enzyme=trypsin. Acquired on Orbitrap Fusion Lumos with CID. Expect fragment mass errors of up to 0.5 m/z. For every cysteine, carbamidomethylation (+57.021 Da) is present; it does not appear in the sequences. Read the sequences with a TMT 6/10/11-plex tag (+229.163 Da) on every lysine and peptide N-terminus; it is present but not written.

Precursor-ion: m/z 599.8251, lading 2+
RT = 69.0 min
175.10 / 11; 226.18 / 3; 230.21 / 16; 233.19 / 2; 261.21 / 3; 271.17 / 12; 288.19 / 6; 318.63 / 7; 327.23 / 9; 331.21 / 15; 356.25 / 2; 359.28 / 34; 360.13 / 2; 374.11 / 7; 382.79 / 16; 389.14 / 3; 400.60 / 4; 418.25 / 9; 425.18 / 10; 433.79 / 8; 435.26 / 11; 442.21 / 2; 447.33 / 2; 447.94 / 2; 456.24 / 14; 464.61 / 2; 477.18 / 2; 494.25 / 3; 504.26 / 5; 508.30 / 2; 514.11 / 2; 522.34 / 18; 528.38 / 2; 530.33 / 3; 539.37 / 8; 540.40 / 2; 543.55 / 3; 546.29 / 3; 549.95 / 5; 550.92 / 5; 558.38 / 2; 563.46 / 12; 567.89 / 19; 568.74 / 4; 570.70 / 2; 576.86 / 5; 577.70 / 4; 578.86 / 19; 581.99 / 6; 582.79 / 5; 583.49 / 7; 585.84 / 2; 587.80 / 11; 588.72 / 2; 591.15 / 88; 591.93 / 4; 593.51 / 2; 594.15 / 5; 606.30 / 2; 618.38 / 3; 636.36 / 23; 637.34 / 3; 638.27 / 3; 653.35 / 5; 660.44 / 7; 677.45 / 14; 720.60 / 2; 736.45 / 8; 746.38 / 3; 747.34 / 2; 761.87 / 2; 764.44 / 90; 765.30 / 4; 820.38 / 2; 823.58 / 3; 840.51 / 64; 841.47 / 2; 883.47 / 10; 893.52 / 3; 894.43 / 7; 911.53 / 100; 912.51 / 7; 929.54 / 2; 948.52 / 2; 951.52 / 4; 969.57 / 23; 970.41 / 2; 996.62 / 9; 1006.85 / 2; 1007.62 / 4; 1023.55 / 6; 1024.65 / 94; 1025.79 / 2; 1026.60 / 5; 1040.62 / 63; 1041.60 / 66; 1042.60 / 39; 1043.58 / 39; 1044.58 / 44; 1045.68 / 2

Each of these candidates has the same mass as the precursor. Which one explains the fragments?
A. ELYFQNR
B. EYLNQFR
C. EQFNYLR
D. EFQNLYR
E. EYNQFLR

E, namely EYNQFLR. For the b and y ions, the match counts are 4 for A, 6 for B, 7 for C, 4 for D and 12 for E.

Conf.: confident
Assigned peaks: y1 at 175.10, y2-NH3 at 271.17, y2 at 288.19, a1 at 331.21, b1 at 359.28, b1 13C at 360.13, y3-NH3 at 418.25, y3 at 435.26, a2 at 494.25, b2-H2O at 504.26, b2 at 522.34, y4 at 563.46, precursor-H2O^2 at 591.15, b3-H2O at 618.38, b3 at 636.36, b3 13C at 637.34, y5-NH3 at 660.44, y5 at 677.45, a4 at 736.45, b4-H2O at 746.38, b4 at 764.44, b4 13C at 765.30, y6 at 840.51, y6 13C at 841.47, a5 at 883.47, b5-H2O at 893.52, b5-NH3 at 894.43, b5 at 911.53, b5 13C at 912.51, a6 at 996.62, b6-NH3 at 1007.62, b6 at 1024.65, b6 13C at 1025.79